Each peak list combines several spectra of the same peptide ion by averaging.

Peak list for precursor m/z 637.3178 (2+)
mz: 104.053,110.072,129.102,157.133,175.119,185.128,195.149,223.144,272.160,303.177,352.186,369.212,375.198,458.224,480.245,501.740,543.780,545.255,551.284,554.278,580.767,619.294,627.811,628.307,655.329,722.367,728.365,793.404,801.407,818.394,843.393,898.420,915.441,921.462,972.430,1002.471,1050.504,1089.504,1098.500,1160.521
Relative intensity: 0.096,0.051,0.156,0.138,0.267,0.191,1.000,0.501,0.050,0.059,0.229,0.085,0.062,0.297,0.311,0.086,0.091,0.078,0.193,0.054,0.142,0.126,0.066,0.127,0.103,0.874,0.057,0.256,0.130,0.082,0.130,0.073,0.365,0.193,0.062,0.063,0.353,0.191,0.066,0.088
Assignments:
110.072 imm(H)
157.133 a2
175.119 y1
185.128 b2
272.160 b3
303.177 y2
458.224 y7²⁺
501.740 y8²⁺
545.255 y9²⁺
554.278 y4
580.767 y10²⁺
628.307 parent-H2O²⁺
655.329 y5
818.394 y6
898.420 y7-NH3
915.441 y7
1002.471 y8
1089.504 y9
Top candidate: IASSPYTHNQR
Conf.: 0.99
Lower-ranked matches: none
Molecular formula: C54H84N18O18
Organism: Escherichia coli
Residues whose order the peaks leave open: H8-N9

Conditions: Material from Escherichia coli was analysed. Fragmentation was carried out by HCD.